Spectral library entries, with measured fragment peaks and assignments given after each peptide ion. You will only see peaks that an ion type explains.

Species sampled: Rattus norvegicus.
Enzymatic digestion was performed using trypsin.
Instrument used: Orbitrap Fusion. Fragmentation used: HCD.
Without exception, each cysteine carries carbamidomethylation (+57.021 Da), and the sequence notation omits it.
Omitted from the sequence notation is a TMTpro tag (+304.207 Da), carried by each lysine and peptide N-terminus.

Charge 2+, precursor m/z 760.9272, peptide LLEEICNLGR
BEGIN PEAKS
- [157.109, 4] [y1-H2O+]
- [158.093, 32] [y1-NH3+]
- [175.119, 76] [y1+]
- [215.114, 14] [y2-NH3+]
- [232.141, 17] [y2+]
- [305.215, 61] [whole tag]
- [328.199, 11] [y3-NH3+]
- [345.225, 27] [y3+]
- [354.166, 7] [int LEE-H2O]
- [372.177, 32] [int LEE]
- [388.165, 28] [int ICN]
- [390.304, 59] [a1+]
- [418.299, 100] [b1+]
- [442.241, 26] [y4-NH3+]
- [459.268, 22] [y4+]
- [485.262, 9] [int LEEI]
- [501.250, 3] [int ICNL]
- [503.388, 4] [a2+]
- [531.384, 40] [b2+]
- [602.271, 11] [y5-NH3+]
- [619.300, 23] [y5+]
- [632.432, 7] [a3+]
- [660.426, 46] [b3+]
- [732.383, 71] [y6+]
- [789.469, 72] [b4+]
- [861.426, 48] [y7+]
- [902.554, 24] [b5+]
- [990.469, 19] [y8+]
- [1062.587, 3] [b6+]
- [1103.553, 35] [y9+]
END PEAKS
Assignment confidence: 99%

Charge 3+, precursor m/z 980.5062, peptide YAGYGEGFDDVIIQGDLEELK
BEGIN PEAKS
- [120.081, 26] [imm F]
- [136.076, 7] [imm Y]
- [177.102, 17] [int GF-CO]
- [187.071, 4] [int GE]
- [205.097, 7] [int GF]
- [225.123, 3] [int LE-H2O]
- [226.083, 4] [int GEG-H2O]
- [242.150, 12] [int IQ]
- [243.134, 8] [int LE]
- [244.093, 11] [int GEG]
- [301.114, 9] [int QGD]
- [305.214, 16] [whole tag]
- [320.124, 11] [int GFD]
- [330.130, 4] [int DDV]
- [378.130, 8] [int FDD]
- [414.199, 8] [int IQGD]
- [435.151, 20] [int GFDD]
- [440.283, 4] [a1+]
- [451.320, 100] [y1+]
- [468.278, 29] [b1+]
- [539.315, 16] [b2+]
- [564.404, 40] [y2+]
- [596.336, 26] [b3+]
- [675.436, 8] [y3-H2O+]
- [693.446, 28] [y3+]
- [731.405, 14] [a4+]
- [759.399, 50] [b4+]
- [816.420, 27] [b5+]
- [822.489, 24] [y4+]
- [917.469, 5] [a6+]
- [935.572, 9] [y5+]
- [945.464, 35] [b6+]
- [1002.485, 30] [b7+]
- [1050.600, 5] [y6+]
- [1107.620, 22] [y7+]
- [1235.678, 7] [y8+]
- [1379.608, 38] [b10+]
- [1478.675, 12] [b11+]
- [1591.760, 5] [b12+]
END PEAKS
Assignment confidence: 99%